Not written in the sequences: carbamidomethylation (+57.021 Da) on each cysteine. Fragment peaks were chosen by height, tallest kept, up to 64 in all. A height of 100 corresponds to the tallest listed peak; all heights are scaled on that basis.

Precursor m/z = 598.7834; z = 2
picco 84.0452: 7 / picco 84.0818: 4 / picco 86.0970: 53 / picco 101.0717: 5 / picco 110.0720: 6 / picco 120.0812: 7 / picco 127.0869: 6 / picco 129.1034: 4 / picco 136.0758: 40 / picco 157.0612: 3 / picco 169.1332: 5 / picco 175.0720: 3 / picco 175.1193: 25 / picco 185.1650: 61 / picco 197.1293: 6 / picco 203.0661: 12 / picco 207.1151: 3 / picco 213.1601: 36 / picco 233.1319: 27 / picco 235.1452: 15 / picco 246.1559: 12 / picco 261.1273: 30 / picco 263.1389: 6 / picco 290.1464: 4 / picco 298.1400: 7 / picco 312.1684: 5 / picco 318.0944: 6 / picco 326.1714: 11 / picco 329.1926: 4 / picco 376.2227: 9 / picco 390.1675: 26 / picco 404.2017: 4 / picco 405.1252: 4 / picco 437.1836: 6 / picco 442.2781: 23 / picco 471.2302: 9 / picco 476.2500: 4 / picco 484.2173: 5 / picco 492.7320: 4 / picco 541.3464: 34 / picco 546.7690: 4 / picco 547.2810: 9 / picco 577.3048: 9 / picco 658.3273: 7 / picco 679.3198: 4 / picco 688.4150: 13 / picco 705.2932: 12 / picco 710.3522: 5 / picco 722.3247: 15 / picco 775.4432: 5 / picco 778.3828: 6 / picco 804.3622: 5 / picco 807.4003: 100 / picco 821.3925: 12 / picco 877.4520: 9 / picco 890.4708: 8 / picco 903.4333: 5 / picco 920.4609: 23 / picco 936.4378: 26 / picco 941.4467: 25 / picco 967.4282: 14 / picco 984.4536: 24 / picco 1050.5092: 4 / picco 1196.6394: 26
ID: M[Oxidation]LEPYATEAR
Assignment confidence: confident, 99%
Competing matches: none close
Matched intensity: 43%; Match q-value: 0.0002; Observed mass: 1195.552 Da; Order not fixed by the main ion series: M1-L2, T7-E8
Fragment assignments:
picco 84.0452: 7 "immonium E-H2O" / picco 84.0818: 4 "?" / picco 86.0970: 53 "immonium L/I" / picco 101.0717: 5 "?" / picco 110.0720: 6 "?" / picco 120.0812: 7 "?" / picco 127.0869: 6 "?" / picco 129.1034: 4 "?" / picco 136.0758: 40 "immonium Y" / picco 157.0612: 3 "?" / picco 169.1332: 5 "?" / picco 175.0720: 3 "?" / picco 175.1193: 25 "y1" / picco 185.1650: 61 "?" / picco 197.1293: 6 "b2-CH4SO" / picco 203.0661: 12 "?" / picco 207.1151: 3 "?" / picco 213.1601: 36 "?" / picco 233.1319: 27 "a2" / picco 235.1452: 15 "?" / picco 246.1559: 12 "y2" / picco 261.1273: 30 "b2" / picco 263.1389: 6 "?" / picco 290.1464: 4 "?" / picco 298.1400: 7 "?" / picco 312.1684: 5 "?" / picco 318.0944: 6 "?" / picco 326.1714: 11 "b3-CH4SO" / picco 329.1926: 4 "?" / picco 376.2227: 9 "?" / picco 390.1675: 26 "b3" / picco 404.2017: 4 "y7 2+" / picco 405.1252: 4 "?" / picco 437.1836: 6 "?" / picco 442.2781: 23 "?" / picco 471.2302: 9 "?" / picco 476.2500: 4 "y4" / picco 484.2173: 5 "?" / picco 492.7320: 4 "?" / picco 541.3464: 34 "?" / picco 546.7690: 4 "?" / picco 547.2810: 9 "y5" / picco 577.3048: 9 "?" / picco 658.3273: 7 "?" / picco 679.3198: 4 "?" / picco 688.4150: 13 "?" / picco 705.2932: 12 "?" / picco 710.3522: 5 "y6" / picco 722.3247: 15 "?" / picco 775.4432: 5 "?" / picco 778.3828: 6 "?" / picco 804.3622: 5 "b7-H2O" / picco 807.4003: 100 "y7" / picco 821.3925: 12 "?" / picco 877.4520: 9 "?" / picco 890.4708: 8 "?" / picco 903.4333: 5 "?" / picco 920.4609: 23 "?" / picco 936.4378: 26 "y8" / picco 941.4467: 25 "?" / picco 967.4282: 14 "?" / picco 984.4536: 24 "?" / picco 1050.5092: 4 "?" / picco 1196.6394: 26 "?"

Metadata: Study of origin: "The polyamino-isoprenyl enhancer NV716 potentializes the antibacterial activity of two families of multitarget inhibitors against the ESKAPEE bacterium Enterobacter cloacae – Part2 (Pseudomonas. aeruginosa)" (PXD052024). Derived from Pseudomonas aeruginosa BWHPSA046. The protease used was trypsin. MS used: Q Exactive Plus. Peaks come from MaxQuant's processed lists, in which most multiply charged fragments are given as 1+.